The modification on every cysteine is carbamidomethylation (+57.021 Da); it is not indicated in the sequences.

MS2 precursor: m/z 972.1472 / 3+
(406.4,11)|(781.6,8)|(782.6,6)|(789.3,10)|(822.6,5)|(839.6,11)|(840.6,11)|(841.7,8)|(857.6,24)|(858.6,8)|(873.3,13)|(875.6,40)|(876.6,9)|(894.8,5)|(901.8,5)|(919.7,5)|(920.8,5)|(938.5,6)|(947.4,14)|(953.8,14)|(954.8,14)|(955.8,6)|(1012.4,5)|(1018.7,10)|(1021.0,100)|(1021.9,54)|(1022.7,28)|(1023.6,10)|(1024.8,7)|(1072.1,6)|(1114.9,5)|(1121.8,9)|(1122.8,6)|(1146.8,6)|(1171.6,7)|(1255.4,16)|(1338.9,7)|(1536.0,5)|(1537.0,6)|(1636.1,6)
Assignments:
406.4: y3
781.6: y6
894.8: y7
1121.8: y10
789.3: y15++
873.3: y17++
1021.0: y20++
1114.9: y22++
875.6: b9
1338.9: b14
1537.0: b16
947.4: b20++
1255.4: b26++
857.6: b9-H2O
876.6: b9 isotope
1122.8: y10 isotope
Likeliest peptide: SVADGQESTPPTPAPTSGIVGALM(+15.99)EVMQK
Probability correct: 75%
Other contenders: SVADGQESTPPTPAPTSGIVGALMEVM(+15.99)QK [10%]
Too few site-determining ions to place the modification firmly.
Source protein: Actin nucleation-promoting factor WASL (WASL, O00401)

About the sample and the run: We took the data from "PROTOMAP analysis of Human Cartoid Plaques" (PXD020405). Sample organism: Homo sapiens. Sample details: material: carotid atherosclerotic plaque tissue; clinical group: carotid atherosclerosis; method: SDS-PAGE in-gel tryptic digest, label-free LC-MS/MS; fraction: gel band 9. The proteins underwent trypsin digestion. Note that fragmentation was by CID. Fragment m/z values are accurate only to about 0.5.